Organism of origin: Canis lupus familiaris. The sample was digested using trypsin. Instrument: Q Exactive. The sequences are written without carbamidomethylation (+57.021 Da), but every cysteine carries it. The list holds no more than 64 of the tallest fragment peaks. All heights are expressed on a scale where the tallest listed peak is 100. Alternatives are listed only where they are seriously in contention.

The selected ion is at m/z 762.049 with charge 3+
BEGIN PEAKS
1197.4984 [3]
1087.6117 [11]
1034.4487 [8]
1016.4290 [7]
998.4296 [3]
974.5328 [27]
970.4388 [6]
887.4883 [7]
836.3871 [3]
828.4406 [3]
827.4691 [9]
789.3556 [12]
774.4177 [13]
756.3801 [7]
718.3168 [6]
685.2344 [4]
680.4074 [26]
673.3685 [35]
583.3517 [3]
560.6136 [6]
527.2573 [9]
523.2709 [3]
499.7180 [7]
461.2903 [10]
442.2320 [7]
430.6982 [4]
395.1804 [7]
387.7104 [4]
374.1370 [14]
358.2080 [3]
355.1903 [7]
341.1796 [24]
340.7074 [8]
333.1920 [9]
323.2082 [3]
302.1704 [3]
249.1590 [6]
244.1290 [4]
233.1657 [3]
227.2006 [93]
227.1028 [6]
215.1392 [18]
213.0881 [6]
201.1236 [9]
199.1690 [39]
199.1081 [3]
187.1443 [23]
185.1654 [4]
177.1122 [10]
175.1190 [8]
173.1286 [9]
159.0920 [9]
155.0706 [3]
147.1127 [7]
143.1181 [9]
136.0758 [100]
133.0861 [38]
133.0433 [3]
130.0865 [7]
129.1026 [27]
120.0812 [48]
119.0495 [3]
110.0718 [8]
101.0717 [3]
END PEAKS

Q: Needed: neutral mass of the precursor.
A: Mass (neutral) 2283.125 Da, computed as (m/z − 1.00728) × 3.

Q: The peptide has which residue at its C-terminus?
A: It is lysine (K).

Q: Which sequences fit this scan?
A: [Gln->pyro-Glu]-QSNNKYAASSYLSLTPDKWK
ID confidence: almost certain
Alternative assignments: none

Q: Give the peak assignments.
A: imm Y 136.0758, y5+ 673.3685, y8+ 974.5328, y1-H2O+ 129.1026, PDK internal 341.1796, y6+ 774.4177, b7+ 789.3556, y9+ 1087.6117, y3+ 461.2903, PDKW internal 527.2573, y2+ 333.1920, imm W 159.0920, b10+ 1034.4487, TPDK internal 442.2320, y1-NH3+ 130.0865, b10-H2O+ 1016.4290, b7++ 395.1804, precursor-NH3+++ 756.3801, y1+ 147.1127, y7+ 887.4883, b6+ 718.3168, y6++ 387.7104, b8++ 430.6982, imm Q 101.0717, b11+ 1197.4984, SLT internal 302.1704